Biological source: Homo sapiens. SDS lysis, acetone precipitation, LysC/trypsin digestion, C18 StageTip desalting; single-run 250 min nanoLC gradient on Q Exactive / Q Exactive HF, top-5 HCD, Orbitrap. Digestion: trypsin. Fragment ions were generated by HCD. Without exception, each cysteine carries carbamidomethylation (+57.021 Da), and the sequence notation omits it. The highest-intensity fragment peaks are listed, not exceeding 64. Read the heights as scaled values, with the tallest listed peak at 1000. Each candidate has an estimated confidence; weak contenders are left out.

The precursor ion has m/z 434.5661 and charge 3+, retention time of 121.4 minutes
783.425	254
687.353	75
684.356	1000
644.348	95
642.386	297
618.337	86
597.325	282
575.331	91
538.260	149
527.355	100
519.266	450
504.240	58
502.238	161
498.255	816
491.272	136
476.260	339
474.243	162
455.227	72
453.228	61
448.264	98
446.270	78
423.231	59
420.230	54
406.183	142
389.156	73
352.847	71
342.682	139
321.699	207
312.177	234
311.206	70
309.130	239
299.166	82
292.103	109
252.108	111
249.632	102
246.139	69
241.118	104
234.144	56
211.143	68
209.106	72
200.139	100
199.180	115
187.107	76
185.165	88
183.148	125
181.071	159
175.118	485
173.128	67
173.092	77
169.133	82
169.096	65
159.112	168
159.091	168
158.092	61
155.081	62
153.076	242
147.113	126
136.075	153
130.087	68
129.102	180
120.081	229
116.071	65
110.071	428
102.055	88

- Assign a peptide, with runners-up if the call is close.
  [Carbamyl]-HAGPIVSVWHR
How sure: near certain, 99%

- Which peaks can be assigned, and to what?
  175.118 is y1 +R; 312.177 is y2 +H; 498.255 is y3 +W; 249.632 is y3²⁺; 597.325 is y4 +V; 299.166 is y4²⁺; 684.356 is y5 +S; 342.682 is y5²⁺; 783.425 is y6 +V; 181.071 is b1 +[Carbamyl]-H; 252.108 is b2 +A; 309.130 is b3 +G; 406.183 is b4 +P; 519.266 is b5 +I; 618.337 is b6 +V; 158.092 is y1-NH3; 241.118 is y3-NH3²⁺; 687.353 is b7-H2O; 153.076 is a1; 491.272 is a5; 155.081 is internal GP; 159.112 is internal VS-CO; 169.096 is internal VS-H2O; 183.148 is internal PI-CO; 187.107 is internal VS; 211.143 is internal PI; 110.071 is imm H; 159.091 is imm W

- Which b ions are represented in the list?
  b1, b2, b3, b4, b5 and b6.

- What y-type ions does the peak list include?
  y1, y2, y3, y4, y5 and y6.

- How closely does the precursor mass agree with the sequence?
  That is an error of -1.9 ppm, since the calculated m/z is 434.5669.

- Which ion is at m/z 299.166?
  m/z 299.166 is assigned as y4²⁺, that is, the last 4 residues (VWHR), charge 2+.